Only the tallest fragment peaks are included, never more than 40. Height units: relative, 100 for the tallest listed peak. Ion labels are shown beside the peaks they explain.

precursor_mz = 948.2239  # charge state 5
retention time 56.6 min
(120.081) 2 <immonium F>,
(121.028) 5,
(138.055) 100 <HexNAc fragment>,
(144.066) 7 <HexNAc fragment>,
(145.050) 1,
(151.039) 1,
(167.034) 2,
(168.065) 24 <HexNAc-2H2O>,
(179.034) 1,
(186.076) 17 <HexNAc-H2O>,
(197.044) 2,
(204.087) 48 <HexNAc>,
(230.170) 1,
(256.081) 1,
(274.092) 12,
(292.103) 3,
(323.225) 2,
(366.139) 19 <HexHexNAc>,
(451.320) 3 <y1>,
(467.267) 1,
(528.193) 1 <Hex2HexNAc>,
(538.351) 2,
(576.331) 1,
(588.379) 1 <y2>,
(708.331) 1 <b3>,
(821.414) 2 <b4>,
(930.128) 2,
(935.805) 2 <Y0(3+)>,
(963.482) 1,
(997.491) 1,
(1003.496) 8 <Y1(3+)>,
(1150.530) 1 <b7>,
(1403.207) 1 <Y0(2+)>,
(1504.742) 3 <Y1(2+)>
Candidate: [TMTpro]-DQC[Carbamidomethyl]IVDDITYNVNDTFHK[TMTpro] carrying about 1931 Da of N-glycan of unsettled composition, taking the precursor as the M+1 isotope peak
Confidence: fairly high

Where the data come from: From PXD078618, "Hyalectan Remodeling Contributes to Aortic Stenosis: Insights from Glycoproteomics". Species: Homo sapiens. Conditions of this sample: material: aortic valve leaflet; extract: guanidine HCl extract, glycopeptide enriched (HILIC-Z); multiplexed groups: control valve, noncalcified and calcified regions of diseased valve, pooled reference. Proteins were digested with trypsin. These are HCD spectra acquired on Orbitrap Ascend.